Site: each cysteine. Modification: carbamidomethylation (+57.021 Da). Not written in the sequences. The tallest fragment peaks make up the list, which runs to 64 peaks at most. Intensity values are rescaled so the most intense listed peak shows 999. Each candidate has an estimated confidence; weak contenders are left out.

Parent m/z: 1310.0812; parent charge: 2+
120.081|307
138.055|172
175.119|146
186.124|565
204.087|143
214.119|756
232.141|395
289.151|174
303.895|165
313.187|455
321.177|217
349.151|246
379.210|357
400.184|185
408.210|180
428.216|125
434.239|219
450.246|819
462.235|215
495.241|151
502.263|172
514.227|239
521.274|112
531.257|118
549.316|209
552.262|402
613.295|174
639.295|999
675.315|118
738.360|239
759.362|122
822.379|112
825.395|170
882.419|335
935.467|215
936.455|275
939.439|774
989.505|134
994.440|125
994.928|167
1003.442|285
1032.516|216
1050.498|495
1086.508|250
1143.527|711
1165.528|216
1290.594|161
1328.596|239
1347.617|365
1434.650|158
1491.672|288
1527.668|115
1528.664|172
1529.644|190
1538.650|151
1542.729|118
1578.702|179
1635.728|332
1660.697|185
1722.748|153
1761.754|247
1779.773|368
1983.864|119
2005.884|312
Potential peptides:
1) SGFGLSSGFGSGSGSGFGFGGSVSGSSSSK [0.99]
PTMs: none
Molecular formula: C111H163N31O43
Monoisotopic mass: 2618.1521 Da
Precursor mass error: -1.6 ppm
Species: Homo sapiens
Measured neutral mass: 2618.148 Da
Fragment assignments: 120.081 is imm. F, 321.177 is y3, 349.151 is b4, 408.210 is y4, 434.239 is a5, 462.235 is b5, 495.241 is y5, 531.257 is b6-H2O, 552.262 is y6, 639.295 is y7, 675.315 is b8-H2O, 738.360 is y8, 822.379 is b9-H2O, 825.395 is y9, 882.419 is y10, 939.439 is y11, 1086.508 is y12, 1143.527 is y13, 1290.594 is y14, 1347.617 is y15, 1434.650 is y16, 1491.672 is y17, 1578.702 is y18, 1635.728 is y19, 1722.748 is y20, 1761.754 is y21-H2O, 1779.773 is y21, 1983.864 is y23

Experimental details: The sample was prepared from Homo sapiens. Recorded for this sample: material: stimulated saliva; extract: LysC and trypsin digest; method: nano-LC C18 reversed phase, Q Exactive HF, top12 DDA HCD. Fragment ions were generated by HCD.